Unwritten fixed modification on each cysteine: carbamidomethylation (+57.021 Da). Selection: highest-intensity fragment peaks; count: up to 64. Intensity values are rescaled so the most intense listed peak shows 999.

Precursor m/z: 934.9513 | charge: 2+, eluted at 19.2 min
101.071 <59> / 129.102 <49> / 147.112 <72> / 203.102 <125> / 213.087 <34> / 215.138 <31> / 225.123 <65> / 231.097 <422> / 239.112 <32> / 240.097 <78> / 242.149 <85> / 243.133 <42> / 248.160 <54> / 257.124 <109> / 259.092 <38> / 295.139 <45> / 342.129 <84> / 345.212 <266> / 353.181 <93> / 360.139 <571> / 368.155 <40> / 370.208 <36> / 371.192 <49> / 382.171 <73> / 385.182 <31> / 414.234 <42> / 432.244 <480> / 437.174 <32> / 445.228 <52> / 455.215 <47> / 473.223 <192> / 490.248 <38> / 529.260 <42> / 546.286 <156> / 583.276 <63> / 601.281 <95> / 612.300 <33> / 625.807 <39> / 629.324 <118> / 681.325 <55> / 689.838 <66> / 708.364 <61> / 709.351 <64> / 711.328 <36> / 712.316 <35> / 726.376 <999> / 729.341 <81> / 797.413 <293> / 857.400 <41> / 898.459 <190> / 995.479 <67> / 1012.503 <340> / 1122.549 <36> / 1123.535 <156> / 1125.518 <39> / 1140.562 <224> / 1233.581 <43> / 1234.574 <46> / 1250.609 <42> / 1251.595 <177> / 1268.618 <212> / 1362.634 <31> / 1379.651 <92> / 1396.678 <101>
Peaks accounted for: y1 (147.112), y2 (248.160), y3 (345.212), y4 (432.244), y5 (546.286), y6 (629.324), y7 (726.376), y8 (797.413), y9 (898.459), y10 (1012.503), y11 (1140.562), y12 (1268.618), y13 (1396.678), b2 (231.097), b3 (360.139), b4 (473.223), b5 (601.281), b6 (729.341), b7 (857.400), y1-18 (129.102), y4-18 (414.234), y5-17 (529.260), y6-17 (612.300), y7-18 (708.364), y7-17 (709.351), y10-17 (995.479), y11-18 (1122.549), y11-17 (1123.535), y12-18 (1250.609), y12-17 (1251.595), y12-18^2 (625.807), y13-17 (1379.651), y13-18^2 (689.838), b2-18 (213.087), b3-18 (342.129), b4-18 (455.215), b5-18 (583.276), b6-18 (711.328), b6-17 (712.316), b10-18 (1125.518), a2 (203.102), a4 (445.228), int. EL-28 (215.138), int. EL-18 (225.123), int. LQ (242.149), int. EL (243.133), int. QQ (257.124), int. EE (259.092), int. PT[Dehydrated]N (295.139), int. TAPT[Dehydrated] (353.181), int. LQQ (370.208), int. ELQ (371.192), int. PT[Dehydrated]NS (382.171), int. QQQ (385.182), Q immonium (101.071)
Candidate sequences:
1) TEELQQQNTAPT[Dehydrated]NSPTK (90%)
Mods: dehydration on T12 | Mass error: -1.7 ppm | Bonds covered: 15 of 16 | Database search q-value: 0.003 | Residues the ladder does not order: T1-E2

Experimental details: Digest: trypsin. Run on Q Exactive HF-X.